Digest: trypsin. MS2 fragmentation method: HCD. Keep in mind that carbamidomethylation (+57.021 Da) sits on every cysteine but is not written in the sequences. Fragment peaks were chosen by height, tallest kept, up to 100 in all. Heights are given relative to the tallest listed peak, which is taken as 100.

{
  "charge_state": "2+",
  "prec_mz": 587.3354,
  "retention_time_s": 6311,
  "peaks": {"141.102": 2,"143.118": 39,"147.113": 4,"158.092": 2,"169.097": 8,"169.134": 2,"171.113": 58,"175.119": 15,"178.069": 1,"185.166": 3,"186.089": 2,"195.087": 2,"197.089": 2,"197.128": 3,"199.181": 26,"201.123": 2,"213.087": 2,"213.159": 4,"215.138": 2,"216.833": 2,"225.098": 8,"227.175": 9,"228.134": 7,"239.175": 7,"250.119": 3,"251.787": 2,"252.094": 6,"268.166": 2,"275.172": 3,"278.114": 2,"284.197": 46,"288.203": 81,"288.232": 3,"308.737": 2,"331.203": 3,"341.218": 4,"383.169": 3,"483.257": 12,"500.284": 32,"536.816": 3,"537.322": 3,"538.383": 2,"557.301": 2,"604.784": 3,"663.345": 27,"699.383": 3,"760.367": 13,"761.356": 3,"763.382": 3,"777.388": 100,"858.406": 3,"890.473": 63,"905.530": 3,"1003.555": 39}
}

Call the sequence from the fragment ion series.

The precursor is at m/z 587.3354, its charge is 2+, and its neutral mass is 1172.656 Da.

y series, read from the C-terminus, beginning at water plus a proton (19.018):
y1 175.119: +156.101 = R
y2 288.203: +113.084 = L/I
y4 500.284: +212.081 = a gap, perhaps D + P
y5 663.345: +163.061 = Y
y6 777.388: +114.043 = N
y7 890.473: +113.085 = L/I
y8 1003.555: +113.082 = L/I
Interval from the last y ion to the full peptide (MH+): 170.11 = a gap, perhaps A + V, or G + L/I

b-ion series, N-terminus onward, starting at 1.007 (a proton):
b2 171.113: +170.106 = a gap, perhaps A + V, or G + L/I
b3 284.197: +113.084 = L/I

What the steps support is [gap 170.106]LLNY[gap 212.081]LR; they leave the rest open. Each L may be isoleucine.

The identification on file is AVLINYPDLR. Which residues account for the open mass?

The gap of 170.106 is AV, calculated 170.106.
The gap of 212.081 is PD, calculated 212.080.
Calculated mass 1172.655 Da; observed 1172.656 Da.

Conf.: 99%
What each peak is: {"143.118": "a2", "158.092": "y1-NH3", "171.113": "b2", "175.119": "y1", "185.166": "VL-CO internal", "199.181": "LI-CO internal", "213.087": "PD internal", "213.159": "VL internal", "227.175": "LI internal", "228.134": "IN internal", "250.119": "NY-CO internal", "278.114": "NY internal", "284.197": "b3", "288.203": "y2", "341.218": "LIN internal", "483.257": "y4-NH3", "500.284": "y4", "663.345": "y5", "760.367": "y6-NH3", "777.388": "y6", "890.473": "y7", "1003.555": "y8"}